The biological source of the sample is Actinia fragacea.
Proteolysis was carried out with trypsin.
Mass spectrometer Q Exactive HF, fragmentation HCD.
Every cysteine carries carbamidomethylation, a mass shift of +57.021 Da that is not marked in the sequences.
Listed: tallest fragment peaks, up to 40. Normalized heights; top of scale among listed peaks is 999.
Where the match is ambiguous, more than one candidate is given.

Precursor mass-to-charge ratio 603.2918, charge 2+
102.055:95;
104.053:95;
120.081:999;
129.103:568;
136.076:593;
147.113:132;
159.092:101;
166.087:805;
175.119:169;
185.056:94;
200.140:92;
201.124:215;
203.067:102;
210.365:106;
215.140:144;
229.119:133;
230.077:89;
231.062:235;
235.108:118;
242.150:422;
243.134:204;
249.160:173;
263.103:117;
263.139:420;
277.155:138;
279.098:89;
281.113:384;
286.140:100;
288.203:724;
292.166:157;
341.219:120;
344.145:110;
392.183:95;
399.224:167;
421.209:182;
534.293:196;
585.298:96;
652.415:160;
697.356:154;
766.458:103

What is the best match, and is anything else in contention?
YKELYLDDF, probability 99%

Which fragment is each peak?
102.055: imm(E); 120.081: imm(F); 136.076: imm(Y); 166.087: y1; 263.103: y2-H2O; 281.113: y2; 292.166: b2; 344.145: internal LDD; 392.183: internal YLD; 421.209: b3; 534.293: b4; 697.356: b5

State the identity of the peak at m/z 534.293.
m/z: 534.293 | Ion: b4 | Description: the first 4 residues (YKEL), charge 1+

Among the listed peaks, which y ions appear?
y1 and y2.

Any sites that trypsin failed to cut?
1 skipped, after K2.

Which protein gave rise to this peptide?
EGF and laminin G domain-containing protein-like (LOC116295432, A0A6P8HRT5, Actinia tenebrosa), residues 147 to 155.